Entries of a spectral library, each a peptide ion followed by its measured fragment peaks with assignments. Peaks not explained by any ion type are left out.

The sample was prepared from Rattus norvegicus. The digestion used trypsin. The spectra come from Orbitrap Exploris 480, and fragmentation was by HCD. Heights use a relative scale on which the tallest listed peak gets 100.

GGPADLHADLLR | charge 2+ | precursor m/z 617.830
158.092  6 (y(1)-NH3)
175.119  28 (y(1))
212.103  16 (b(3))
255.145  7 (a(4))
283.140  6 (b(4))
284.123  23 (internal-PAD)
341.145  6 (internal-GPAD)
362.710  13 (y(6)++)
380.155  9 (b(5)-H2O)
398.167  15 (b(5))
401.287  26 (y(3))
419.252  8 (y(7)++)
437.216  5 (internal-ADLH)
476.761  9 (y(8)++)
512.283  7 (y(9)++)
516.314  18 (y(4))
560.808  39 (y(10)++)
587.351  62 (y(5))
589.320  9 (y(11)++)
620.316  6 (a(7))
648.306  9 (b(7))
724.408  100 (y(6))
834.376  7 (b(9))
837.493  48 (y(7))
952.520  50 (y(8))
1023.557  31 (y(9))
Estimated confidence: near certain

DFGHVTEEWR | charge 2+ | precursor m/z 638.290
110.071  22 (imm H)
120.081  5 (imm F)
158.092  3 (y(1)-NH3)
159.091  4 (imm W)
167.093  8 (internal-GH-CO)
175.119  11 (y(1))
195.088  15 (internal-GH)
209.141  5 (internal-HV-CO)
235.108  21 (a(2))
237.134  5 (internal-HV)
263.102  4 (b(2))
294.157  5 (internal-GHV)
342.156  6 (internal-FGH)
361.199  28 (y(2))
429.187  24 (a(4))
457.183  27 (b(4))
478.733  18 (y(7)++)
490.241  10 (y(3))
507.244  20 (y(8)++)
528.257  7 (a(5))
556.250  9 (b(5))
580.778  9 (y(9)++)
619.279  9 (y(4))
629.285  5 (parent-H2O++)
629.782  5 (parent-NH3++)
720.330  100 (y(5))
801.395  3 (y(6)-H2O)
819.399  98 (y(6))
956.461  15 (y(7))
1013.479  20 (y(8))
Estimated confidence: near certain

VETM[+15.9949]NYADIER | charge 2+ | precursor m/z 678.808
175.119  28 (y(1))
201.123  31 (a(2))
229.119  25 (b(2))
417.248  34 (y(3))
532.273  53 (y(4))
603.307  80 (y(5))
766.369  66 (y(6))
880.420  100 (y(7))
1064.496  54 (y(9)-CH4SO)
Estimated confidence: near certain

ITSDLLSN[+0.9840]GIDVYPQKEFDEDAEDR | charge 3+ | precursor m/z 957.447
120.081  10 (imm F)
175.119  16 (y(1))
187.143  24 (a(2))
197.129  10 (b(2)-H2O)
215.139  24 (b(2))
226.119  10 (internal-PQ)
304.115  23 (internal-TSD)
316.152  17 (internal-SDL)
399.189  17 (b(4)-H2O)
417.198  46 (b(4))
429.236  13 (internal-SDLL)
490.223  23 (y(4))
502.286  18 (a(5))
512.272  11 (b(5)-H2O)
530.281  27 (b(5))
734.296  25 (y(6))
739.821  33 (y(12)++)
821.359  16 (y(13)++)
928.410  12 (y(15)++)
996.400  16 (y(8))
1013.454  27 (y(17)++)
1070.975  20 (y(18)++)
1114.490  62 (y(19)++)
1125.420  25 (y(9))
1171.040  29 (y(20)++)
1253.535  11 (y(10))
1328.601  15 (y(23)++)
1478.638  100 (y(12))
1641.725  20 (y(13))
Estimated confidence: near certain